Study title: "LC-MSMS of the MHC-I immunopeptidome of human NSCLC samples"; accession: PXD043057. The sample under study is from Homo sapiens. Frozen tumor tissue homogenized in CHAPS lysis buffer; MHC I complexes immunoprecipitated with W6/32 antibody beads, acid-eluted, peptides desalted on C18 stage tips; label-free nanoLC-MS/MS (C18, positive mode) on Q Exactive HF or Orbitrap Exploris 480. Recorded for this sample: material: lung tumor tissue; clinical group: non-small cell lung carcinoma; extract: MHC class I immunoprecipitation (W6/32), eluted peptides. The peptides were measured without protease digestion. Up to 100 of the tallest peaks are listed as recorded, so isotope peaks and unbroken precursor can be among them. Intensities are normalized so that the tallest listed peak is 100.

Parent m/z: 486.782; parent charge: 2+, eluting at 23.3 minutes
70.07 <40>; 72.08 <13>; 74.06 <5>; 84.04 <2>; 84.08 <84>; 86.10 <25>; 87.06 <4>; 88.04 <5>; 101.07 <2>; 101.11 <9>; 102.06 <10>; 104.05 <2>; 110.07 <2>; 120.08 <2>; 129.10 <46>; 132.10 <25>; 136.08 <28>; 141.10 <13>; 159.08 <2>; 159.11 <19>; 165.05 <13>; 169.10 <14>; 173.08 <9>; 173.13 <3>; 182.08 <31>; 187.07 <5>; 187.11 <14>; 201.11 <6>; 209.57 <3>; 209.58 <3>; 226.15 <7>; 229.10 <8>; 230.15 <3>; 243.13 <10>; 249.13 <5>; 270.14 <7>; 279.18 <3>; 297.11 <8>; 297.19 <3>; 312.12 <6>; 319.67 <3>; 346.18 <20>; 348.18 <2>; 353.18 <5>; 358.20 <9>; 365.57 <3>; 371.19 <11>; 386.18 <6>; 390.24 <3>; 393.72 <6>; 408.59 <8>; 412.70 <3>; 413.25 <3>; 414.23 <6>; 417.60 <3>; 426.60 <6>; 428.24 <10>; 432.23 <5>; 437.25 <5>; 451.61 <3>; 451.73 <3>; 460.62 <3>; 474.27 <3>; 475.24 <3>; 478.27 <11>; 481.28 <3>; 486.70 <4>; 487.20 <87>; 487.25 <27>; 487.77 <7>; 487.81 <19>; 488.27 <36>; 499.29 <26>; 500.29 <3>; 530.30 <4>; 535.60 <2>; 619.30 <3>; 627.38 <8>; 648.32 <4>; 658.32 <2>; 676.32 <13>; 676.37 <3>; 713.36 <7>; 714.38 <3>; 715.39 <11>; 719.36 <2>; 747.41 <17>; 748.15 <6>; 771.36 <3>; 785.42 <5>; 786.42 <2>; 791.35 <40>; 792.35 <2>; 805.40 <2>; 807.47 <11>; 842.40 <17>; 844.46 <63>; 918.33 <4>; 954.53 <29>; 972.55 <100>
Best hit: KPATTKPMV
Confidence in the match: 99%
Modifications: none
Molecular formula: C43H77N11O12S
Theoretical neutral mass: 971.5474 Da
Intensity explained: 37%
Cleavages seen: 7 of 8
Taxon: Homo sapiens
Precursor neutral mass: 971.549 Da
Ion assignments:
* 70.07 = imm(P)
* 72.08 = imm(V)
* 74.06 = imm(T)
* 84.08 = imm(K-NH3)
* 101.11 = a1
* 104.05 = imm(M)
* 226.15 = b2
* 249.13 = y2
* 270.14 = PAT internal
* 279.18 = b3-H2O
* 297.19 = b3
* 346.18 = y3
* 371.19 = PATT internal
* 428.24 = b8(2+)
* 474.27 = y4
* 478.27 = parent-NH3(2+)
* 481.28 = b5-H2O
* 499.29 = b5
* 500.29 = b5 M+1
* 627.38 = b6
* 676.37 = y6
* 747.41 = y7
* 844.46 = y8
* 972.55 = parent